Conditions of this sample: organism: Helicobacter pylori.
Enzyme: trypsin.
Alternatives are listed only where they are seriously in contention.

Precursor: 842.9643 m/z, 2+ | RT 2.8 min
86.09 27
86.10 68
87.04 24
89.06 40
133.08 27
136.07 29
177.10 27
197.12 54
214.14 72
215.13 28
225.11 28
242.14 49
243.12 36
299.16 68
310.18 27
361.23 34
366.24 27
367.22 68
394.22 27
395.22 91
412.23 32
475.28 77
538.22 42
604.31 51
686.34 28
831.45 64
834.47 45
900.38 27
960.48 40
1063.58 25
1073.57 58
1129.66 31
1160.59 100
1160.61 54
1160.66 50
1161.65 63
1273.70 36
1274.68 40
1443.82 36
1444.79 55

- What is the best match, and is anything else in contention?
  1) QLGLISLENLENTLK: 99%

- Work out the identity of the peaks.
  m/z 395.22: b(4)-NH3
m/z 475.28: y(4)
m/z 86.10: immonium L/I
m/z 831.45: y(7)
m/z 1073.57: y(9)
m/z 1160.61: y(10)
m/z 604.31: y(5)
m/z 834.47: precursor-NH3²⁺
m/z 960.48: y(8)
m/z 1273.70: y(11)
m/z 1443.82: y(13)
m/z 1063.58: b(10)-H2O

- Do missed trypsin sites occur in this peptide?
  None present.